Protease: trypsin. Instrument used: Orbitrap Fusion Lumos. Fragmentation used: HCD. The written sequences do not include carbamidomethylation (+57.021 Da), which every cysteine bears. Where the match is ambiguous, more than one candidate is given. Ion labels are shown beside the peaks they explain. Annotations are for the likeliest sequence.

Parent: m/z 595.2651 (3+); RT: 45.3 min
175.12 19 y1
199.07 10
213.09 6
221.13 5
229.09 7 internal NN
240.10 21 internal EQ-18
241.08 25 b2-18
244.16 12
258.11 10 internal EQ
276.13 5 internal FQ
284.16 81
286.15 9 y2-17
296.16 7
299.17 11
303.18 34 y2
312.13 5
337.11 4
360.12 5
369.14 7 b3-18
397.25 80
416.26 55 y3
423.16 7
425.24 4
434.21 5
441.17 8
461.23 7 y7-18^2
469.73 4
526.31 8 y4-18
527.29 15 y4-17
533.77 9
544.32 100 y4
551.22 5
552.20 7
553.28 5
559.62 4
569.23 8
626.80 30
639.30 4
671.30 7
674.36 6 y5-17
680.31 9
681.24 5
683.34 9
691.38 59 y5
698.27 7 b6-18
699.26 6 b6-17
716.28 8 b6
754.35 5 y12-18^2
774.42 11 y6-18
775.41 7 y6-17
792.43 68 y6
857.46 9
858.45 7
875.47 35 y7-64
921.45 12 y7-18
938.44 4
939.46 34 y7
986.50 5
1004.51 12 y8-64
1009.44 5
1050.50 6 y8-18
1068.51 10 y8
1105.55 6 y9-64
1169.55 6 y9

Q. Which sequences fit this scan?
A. {"(ac)-SEQNNTEM(ox)TFQIQR": 0.98}